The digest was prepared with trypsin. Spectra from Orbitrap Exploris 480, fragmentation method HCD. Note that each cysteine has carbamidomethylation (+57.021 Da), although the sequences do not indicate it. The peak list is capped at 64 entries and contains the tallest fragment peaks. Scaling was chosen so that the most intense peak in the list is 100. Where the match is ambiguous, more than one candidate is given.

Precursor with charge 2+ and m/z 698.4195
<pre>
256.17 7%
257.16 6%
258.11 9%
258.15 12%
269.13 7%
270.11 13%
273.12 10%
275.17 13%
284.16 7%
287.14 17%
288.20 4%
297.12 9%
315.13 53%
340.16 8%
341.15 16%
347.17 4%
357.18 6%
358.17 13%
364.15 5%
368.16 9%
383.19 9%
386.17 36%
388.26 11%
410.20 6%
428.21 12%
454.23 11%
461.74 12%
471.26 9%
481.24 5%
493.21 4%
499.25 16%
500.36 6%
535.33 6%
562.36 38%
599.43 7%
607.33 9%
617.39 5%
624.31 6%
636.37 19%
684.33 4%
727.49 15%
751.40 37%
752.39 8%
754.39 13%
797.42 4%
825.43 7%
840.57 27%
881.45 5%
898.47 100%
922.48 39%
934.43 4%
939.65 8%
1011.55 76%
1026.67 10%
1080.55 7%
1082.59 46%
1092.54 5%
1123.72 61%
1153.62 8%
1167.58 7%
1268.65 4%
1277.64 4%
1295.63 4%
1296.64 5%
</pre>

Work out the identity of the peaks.
y2 +LR: 288.20
y4 +VI: 500.36
y5 +V: 599.43
y6 +Q: 727.49
y7 +L: 840.57
y8 +V: 939.65
y9 +S: 1026.67
y10 +P: 1123.72
y10^2: 562.36
b3 +SGQ: 273.12
b8: 797.42
y11-H2O^2: 617.39
internal PSV: 284.16

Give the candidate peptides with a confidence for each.
SGQPSVLQVVILR (prob. 99%)
Probable co-eluting peptide: AGDAALFDTFLQK [z=2] - y2 275.17, b4 315.13, b5 386.17, y3 388.26, b6 499.25, y4 535.33, y5 636.37, y6 751.40, y7 898.47, y8 1011.55, y9 1082.59